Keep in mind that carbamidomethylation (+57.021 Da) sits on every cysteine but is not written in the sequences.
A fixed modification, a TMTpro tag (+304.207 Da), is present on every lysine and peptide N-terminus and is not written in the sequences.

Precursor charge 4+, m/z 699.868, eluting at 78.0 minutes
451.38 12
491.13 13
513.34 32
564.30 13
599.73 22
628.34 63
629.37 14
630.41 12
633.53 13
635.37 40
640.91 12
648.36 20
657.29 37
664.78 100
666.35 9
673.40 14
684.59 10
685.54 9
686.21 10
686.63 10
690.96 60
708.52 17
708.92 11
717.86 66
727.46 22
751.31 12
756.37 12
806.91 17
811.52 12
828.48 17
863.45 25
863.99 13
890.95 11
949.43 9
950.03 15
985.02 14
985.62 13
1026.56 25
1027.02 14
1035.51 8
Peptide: TEEFTSGGFRPVIGDATVDPAAVR, confident
Elemental formula: C117[13C]7H195N31[15N]2O40 | Monoisotopic mass: 2795.4415 Da | Share of listed intensity explained: 37% | Bonds covered: 9 of 23 | Protein's organism: Streptomyces formicae | Observed mass: 2795.443 Da | Order taken from the database: T1-F4, T5-R10, P11-V12, G14-D15, P20-R24
Matched peaks: 513.34 [y5] | 628.34 [y6] | 629.37 [y6 isotope] | 690.96 [y14^2+] | 708.92 [b10^2+] | 727.46 [y7] | 806.91 [b12^2+] | 811.52 [b4] | 828.48 [y8] | 863.45 [b13^2+] | 949.43 [b15^2+] | 1026.56 [b17-H2O^2+] | 1035.51 [b17^2+]

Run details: Biological source: Streptomyces formicae. Sample details: material: whole-cell biomass; medium: SFM agar; time: 5 days growth. The proteins had been digested by trypsin. Precursors were fragmented using CID; instrument: Orbitrap Eclipse. Fragments were measured at unit resolution, so match them within 0.5 m/z.